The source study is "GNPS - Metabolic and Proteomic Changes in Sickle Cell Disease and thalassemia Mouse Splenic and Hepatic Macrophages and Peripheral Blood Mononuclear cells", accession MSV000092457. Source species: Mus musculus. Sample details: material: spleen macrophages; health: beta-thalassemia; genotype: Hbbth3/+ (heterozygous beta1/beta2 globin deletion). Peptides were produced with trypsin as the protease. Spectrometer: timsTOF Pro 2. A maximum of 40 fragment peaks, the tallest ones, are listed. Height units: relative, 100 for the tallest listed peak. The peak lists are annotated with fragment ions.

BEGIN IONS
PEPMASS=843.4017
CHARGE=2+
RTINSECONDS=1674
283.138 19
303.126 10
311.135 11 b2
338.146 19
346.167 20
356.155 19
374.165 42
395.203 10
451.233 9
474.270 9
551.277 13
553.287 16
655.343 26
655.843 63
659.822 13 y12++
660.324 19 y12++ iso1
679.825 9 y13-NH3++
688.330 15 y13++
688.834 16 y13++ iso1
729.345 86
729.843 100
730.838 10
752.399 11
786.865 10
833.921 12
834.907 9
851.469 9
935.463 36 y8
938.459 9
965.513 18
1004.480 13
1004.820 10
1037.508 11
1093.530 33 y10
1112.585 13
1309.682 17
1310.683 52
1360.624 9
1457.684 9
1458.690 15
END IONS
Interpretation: FYGPQGTPYEGGVWK
Probability correct: 90%
Molecular formula: C81H108N18O22
Calculated monoisotopic mass: 1684.7886 Da
Mass error: +0.2 ppm
Intensity explained: 18%
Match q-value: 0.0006
Protein: Ubiquitin-conjugating enzyme E2 H (Ube2h, P62257)
Protein's organism: Mus musculus
Order taken from the database: F1-Y2, P4-Q5, G6-T7, P8-K15